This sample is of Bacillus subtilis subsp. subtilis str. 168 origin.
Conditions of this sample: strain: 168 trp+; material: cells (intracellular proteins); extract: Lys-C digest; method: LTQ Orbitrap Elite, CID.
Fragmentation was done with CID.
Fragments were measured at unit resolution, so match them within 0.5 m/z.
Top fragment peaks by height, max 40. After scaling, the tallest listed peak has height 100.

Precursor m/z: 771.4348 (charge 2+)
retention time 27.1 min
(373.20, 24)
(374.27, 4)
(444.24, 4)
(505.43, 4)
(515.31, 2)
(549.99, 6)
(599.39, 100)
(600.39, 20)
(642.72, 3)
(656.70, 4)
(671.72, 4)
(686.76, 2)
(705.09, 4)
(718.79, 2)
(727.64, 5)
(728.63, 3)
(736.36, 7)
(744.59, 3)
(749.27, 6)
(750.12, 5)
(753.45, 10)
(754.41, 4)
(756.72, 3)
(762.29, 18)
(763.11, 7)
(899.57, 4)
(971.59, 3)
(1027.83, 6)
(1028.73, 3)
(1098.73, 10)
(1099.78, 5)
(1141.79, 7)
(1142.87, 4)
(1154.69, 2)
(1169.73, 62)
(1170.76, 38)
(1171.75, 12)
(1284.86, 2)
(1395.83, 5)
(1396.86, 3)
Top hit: (cam)-ISLSIRATQAAPEK, probable, 85%
Error: -1.5 ppm
Intensity explained: 52%
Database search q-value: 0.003
From protein: General stress protein 13 (yugI, P80870)
Position in protein: 72-85
Stretches of unproven order: I1-S2, S4-I5, P12-E13
Identified fragments:
373.20,y3
444.24,y4
515.31,y5
744.59,y7
971.59,y9
1171.75,y11
1284.86,y12
727.64,b6
899.57,b8
1098.73,b10
1169.73,b11
1395.83,b13
1154.69,y11-NH3
1141.79,a11
762.29,p-H2O^2
374.27,y3 isotope
728.63,b6 isotope
1099.78,b10 isotope
1170.76,b11 isotope
1396.86,b13 isotope